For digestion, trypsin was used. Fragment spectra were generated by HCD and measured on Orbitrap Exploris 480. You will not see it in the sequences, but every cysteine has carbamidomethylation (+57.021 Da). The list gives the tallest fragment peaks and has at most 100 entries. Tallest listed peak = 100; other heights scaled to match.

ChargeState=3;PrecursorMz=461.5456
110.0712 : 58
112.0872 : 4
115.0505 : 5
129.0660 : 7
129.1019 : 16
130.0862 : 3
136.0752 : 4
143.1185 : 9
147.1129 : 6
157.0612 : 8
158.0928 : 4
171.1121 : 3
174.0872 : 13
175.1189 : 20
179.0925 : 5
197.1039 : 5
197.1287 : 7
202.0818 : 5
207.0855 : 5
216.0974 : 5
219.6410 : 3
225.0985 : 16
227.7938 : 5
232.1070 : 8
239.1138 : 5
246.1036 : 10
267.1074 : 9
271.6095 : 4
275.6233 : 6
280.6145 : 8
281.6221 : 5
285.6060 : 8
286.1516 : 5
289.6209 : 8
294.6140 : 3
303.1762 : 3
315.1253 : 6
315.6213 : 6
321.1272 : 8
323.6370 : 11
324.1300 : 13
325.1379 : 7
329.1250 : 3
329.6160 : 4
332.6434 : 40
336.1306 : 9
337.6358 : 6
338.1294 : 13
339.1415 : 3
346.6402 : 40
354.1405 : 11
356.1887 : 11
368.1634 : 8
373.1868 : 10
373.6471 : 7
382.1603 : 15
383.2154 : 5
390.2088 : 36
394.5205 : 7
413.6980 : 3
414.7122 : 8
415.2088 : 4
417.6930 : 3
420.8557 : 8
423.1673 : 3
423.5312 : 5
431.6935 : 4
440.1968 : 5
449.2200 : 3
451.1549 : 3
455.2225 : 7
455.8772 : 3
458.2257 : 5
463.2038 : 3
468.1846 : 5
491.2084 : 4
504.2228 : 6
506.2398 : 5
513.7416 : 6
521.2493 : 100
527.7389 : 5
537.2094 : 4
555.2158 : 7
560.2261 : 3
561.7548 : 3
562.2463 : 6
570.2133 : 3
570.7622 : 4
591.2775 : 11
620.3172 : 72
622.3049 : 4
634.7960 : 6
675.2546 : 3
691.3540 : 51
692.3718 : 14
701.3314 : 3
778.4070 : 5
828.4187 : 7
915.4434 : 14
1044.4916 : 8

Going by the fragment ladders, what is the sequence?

Neutral mass 1381.615 Da (precursor m/z 461.5456, 3+).

Here is the y series, read from the C-terminus and starting from water plus a proton (19.018):
y1 175.1189: +156.1011 = R
y2 303.1762: +128.0573 = Q
y3 390.2088: +87.0326 = S
y4 521.2493: +131.0405 = M
y5 620.3172: +99.0679 = V
y6 691.3540: +71.0368 = A
y7 828.4187: +137.0647 = H
y8 915.4434: +87.0247 = S
y9 1044.4916: +129.0482 = E
Gap between the last y ion and the whole peptide (MH+): 338.13 = residues left unassigned

b ions: N-terminus first, starting mass one proton (1.007):
b2 202.0818: +201.0745 = a mass that would fit N + S
b3 339.1415: +137.0597 = H
b4 468.1846: +129.0431 = E
b5 555.2158: +87.0312 = S

Together the steps give [gap 201.0745]HESHAVMSQR, with each open stretch written as its mass.

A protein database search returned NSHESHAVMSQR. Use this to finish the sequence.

201.0745 = NS (calculated 201.075)
The whole peptide comes to 1381.616 Da, against 1381.615 measured.

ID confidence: confident
Peaks accounted for:
  175.12 y1
  303.18 y2
  390.21 y3
  521.25 y4
  620.32 y5
  691.35 y6
  828.42 y7
  414.71 y7++
  915.44 y8
  458.23 y8++
  1044.49 y9
  591.28 y10++
  394.52 y10+++
  634.80 y11++
  423.53 y11+++
  202.08 b2
  339.14 b3
  468.18 b4
  555.22 b5
  346.64 b6++
  382.16 b7++
  431.69 b8++
  158.09 y1-NH3
  286.15 y2-NH3
  373.19 y3-NH3
  504.22 y4-NH3
  449.22 y8-H2O++
  513.74 y9-H2O++
  321.13 b3-H2O
  451.15 b4-NH3
  537.21 b5-H2O
  675.25 b6-NH3
  337.64 b6-H2O++
  338.13 b6-NH3++
  373.65 b7-NH3++
  174.09 a2
  143.12 internal AV-CO
  171.11 internal AV
  197.10 internal SH-CO
  207.09 internal SH-H2O
  216.10 internal SQ
  225.10 internal SH
  239.11 internal HE-CO
  267.11 internal HE
  336.13 internal SHE-H2O
  354.14 internal SHE
  110.07 imm(H)
  112.09 imm(R-NH3)